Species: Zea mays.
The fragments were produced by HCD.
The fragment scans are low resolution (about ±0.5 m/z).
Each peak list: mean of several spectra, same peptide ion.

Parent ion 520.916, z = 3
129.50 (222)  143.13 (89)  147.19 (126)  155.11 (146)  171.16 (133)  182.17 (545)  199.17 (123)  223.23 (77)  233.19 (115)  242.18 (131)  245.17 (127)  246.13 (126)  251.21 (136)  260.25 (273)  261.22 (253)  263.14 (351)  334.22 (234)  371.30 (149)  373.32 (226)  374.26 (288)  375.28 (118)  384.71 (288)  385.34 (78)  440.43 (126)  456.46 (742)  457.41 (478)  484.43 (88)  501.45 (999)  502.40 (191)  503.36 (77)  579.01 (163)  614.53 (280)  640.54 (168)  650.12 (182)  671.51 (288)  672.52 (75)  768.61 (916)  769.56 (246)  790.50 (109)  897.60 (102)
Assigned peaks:
  147.19 y1
  501.45 y4
  614.53 y5
  671.51 y6
  768.61 y7
  384.71 y7 2+
  897.60 y8
  579.01 y11 2+
  650.12 y13 2+
  263.14 b2
  334.22 b3
  484.43 y4-NH3
  440.43 y8-H2O 2+
  245.17 b2-H2O
  502.40 y4 13C
  672.52 y6 13C
  769.56 y7 13C
Candidate: DM[+15.9949]AAGSDEPGLPTRK - secure, 99%
Modifications: oxidation on M2; Calculated mass: 1559.7250 Da; Intensity explained: 50%; Backbone bonds with an ion: 9 of 14